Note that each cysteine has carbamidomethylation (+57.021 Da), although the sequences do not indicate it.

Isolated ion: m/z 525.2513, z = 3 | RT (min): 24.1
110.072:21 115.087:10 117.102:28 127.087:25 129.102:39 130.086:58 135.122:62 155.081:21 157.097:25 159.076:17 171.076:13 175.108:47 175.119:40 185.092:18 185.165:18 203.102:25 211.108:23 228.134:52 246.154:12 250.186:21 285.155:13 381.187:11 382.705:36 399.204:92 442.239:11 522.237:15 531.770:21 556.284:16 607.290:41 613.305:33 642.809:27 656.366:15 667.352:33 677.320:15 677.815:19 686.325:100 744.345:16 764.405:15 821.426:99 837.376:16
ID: TTSAGIMDHEEARR [probable]
Chemical formula: C62H104N22O24S
Monoisotopic mass: 1572.7315 Da
Precursor mass error: +0.4 ppm
Matched intensity: 36%
From protein: Small ribosomal subunit protein uS8 (Rps15a, P62245)
Organism: Mus musculus
Peptide ends: one end was not made by the enzyme
What each peak is:
- y12++, 686.33
- y6++, 399.20
- a2, 175.11
- y10++, 607.29
- y1, 175.12
- y11++, 642.81
- b2, 203.10
- immonium H, 110.07
- y12-NH3++, 677.82
- b2-H2O, 185.09
- y12-H2O++, 677.32

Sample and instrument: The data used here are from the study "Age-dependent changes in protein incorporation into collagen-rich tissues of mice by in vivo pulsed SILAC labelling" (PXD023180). The sample derives from Mus musculus. Sample conditions: treatment: pulsed SILAC heavy lysine diet. Digestion was done with trypsin. The peptide ions were fragmented by HCD.